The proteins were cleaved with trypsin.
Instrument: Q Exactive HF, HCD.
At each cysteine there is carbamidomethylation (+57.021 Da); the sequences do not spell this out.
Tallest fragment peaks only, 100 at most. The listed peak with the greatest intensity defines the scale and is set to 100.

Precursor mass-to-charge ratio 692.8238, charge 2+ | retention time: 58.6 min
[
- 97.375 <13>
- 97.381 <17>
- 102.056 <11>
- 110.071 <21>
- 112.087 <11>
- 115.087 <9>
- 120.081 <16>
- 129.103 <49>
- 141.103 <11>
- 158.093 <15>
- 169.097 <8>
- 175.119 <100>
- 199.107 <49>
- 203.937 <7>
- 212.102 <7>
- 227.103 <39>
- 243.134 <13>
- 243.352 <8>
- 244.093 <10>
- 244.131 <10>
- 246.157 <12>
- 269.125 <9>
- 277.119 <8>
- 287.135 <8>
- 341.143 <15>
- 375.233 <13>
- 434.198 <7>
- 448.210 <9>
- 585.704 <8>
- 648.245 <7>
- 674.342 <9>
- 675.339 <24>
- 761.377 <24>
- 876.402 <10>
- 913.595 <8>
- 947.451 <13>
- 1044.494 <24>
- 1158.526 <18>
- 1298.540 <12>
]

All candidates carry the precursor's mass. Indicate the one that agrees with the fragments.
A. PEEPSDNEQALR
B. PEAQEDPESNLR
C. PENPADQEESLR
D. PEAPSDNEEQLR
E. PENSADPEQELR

Option C, PENPADQEESLR.

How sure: 99%
Fragment ions:
175.119 y(1)
375.233 y(3)
761.377 y(6)
876.402 y(7)
947.451 y(8)
1044.494 y(9)
1158.526 y(10)
227.103 b(2)
341.143 b(3)
158.093 y(1)-NH3
199.107 a(2)
141.103 internal PA-CO
169.097 internal PA
212.102 internal NP
244.093 internal EN
102.056 immonium E
112.087 immonium R-NH3